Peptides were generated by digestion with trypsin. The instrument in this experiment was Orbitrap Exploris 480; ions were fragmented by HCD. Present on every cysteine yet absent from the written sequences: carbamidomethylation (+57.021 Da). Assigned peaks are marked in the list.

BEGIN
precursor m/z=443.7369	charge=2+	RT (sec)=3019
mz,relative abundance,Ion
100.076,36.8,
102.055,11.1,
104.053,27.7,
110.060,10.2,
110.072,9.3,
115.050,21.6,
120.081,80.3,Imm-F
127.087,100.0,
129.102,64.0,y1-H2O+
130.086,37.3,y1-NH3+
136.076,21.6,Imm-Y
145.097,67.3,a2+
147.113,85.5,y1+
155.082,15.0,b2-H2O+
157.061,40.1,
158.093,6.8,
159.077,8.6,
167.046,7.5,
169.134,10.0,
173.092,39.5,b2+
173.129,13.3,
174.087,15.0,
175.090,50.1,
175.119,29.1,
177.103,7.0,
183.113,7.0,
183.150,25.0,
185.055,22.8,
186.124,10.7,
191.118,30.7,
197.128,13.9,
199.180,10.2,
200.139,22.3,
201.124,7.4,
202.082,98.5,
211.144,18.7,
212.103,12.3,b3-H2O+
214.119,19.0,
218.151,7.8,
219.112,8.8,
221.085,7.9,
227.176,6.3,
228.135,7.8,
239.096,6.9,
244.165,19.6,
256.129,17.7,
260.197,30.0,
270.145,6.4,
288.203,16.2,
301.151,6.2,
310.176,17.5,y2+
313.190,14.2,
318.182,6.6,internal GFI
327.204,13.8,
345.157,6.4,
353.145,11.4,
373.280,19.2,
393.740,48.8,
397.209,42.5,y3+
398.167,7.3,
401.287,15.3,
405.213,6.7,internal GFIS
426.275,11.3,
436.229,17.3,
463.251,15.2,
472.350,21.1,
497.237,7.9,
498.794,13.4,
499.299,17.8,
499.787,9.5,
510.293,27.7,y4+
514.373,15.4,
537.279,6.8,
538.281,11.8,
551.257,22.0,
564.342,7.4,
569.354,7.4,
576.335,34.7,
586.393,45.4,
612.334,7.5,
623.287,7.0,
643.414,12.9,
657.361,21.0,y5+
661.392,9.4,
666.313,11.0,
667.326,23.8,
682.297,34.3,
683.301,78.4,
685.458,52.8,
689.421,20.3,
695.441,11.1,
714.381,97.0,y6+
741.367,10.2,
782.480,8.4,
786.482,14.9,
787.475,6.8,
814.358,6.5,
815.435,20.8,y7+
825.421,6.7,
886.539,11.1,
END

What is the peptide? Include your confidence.
ATGFISYK
Certainty: near certain, 99%
Probably mixed in: SNIQDKELILR (3+, m/z 443.59): 175.12 -> y1+, 202.08 -> b2+, 288.20 -> y2+, 401.29 -> y3+, 514.37 -> y4+, 643.41 -> y5+, 886.54 -> y7+